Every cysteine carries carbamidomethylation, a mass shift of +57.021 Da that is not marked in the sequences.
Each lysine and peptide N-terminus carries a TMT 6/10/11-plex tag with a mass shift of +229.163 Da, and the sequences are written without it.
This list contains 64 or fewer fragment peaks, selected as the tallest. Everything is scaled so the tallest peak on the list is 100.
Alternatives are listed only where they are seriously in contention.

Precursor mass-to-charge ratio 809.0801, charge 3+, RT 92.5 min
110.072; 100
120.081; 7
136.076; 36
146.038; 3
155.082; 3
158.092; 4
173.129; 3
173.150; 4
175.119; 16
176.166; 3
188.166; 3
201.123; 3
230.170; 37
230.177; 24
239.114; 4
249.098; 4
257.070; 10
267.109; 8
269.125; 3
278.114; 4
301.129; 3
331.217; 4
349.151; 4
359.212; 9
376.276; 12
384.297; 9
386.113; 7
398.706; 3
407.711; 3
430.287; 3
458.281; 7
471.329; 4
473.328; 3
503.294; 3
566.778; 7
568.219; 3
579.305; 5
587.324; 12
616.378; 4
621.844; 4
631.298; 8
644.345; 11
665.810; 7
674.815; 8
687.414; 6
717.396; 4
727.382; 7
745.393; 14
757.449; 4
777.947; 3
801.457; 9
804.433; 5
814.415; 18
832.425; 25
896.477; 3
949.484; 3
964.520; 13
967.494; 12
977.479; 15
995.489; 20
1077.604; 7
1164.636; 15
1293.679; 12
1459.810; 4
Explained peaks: 175.12: y(1) +R; 503.29: y(4) +QSL; 616.38: y(5) +L; 687.41: y(6) +A; 801.46: y(7) +N; 964.52: y(8) +Y; 1077.60: y(9) +L; 1164.64: y(10) +S; 1293.68: y(11) +E; 359.21: b(1) +E; 458.28: b(2) +V; 587.32: b(3) +E; 644.35: b(4) +G; 745.39: b(5) +T; 832.43: b(6) +S; 995.49: b(7) +Y; 566.78: b(8)^2 +H; 631.30: b(9)^2 +E; 674.82: b(10)^2 +S; 158.09: y(1)-NH3; 727.38: b(5)-H2O; 814.42: b(6)-H2O; 977.48: b(7)-H2O; 665.81: b(10)-H2O^2; 331.22: a(1); 430.29: a(2); 717.40: a(5); 804.43: a(6); 967.49: a(7); 173.13: SL-CO internal; 201.12: SL internal; 239.11: HE-CO internal; 249.10: HE-H2O internal; 267.11: HE internal; 278.11: YN internal; 301.13: YH internal; 349.15: YNA internal; 110.07: Imm-H; 136.08: Imm-Y; 230.17: whole tag
Suggested sequence: EVEGTSYHESLYNALQSLR (prob. 0.99)
Modifications: only the fixed ones | Chemical formula: C103[13C]4H166N27[15N]O36 | Mass error: +2.5 ppm | Bonds covered: 16 of 18 | From protein: Serine-protein kinase ATM (ATM, Q13315) | Position in protein: 2118-2136 | Protein's organism: Homo sapiens | Observed mass: 2424.218 Da | Residues whose order the peaks leave open: Q16-L18

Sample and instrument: Biological source: Homo sapiens. The sample: run type: fraction series; material: cells; fraction: 7. Digestion protease: trypsin. The instrument in this experiment was Q Exactive HF; ions were fragmented by HCD.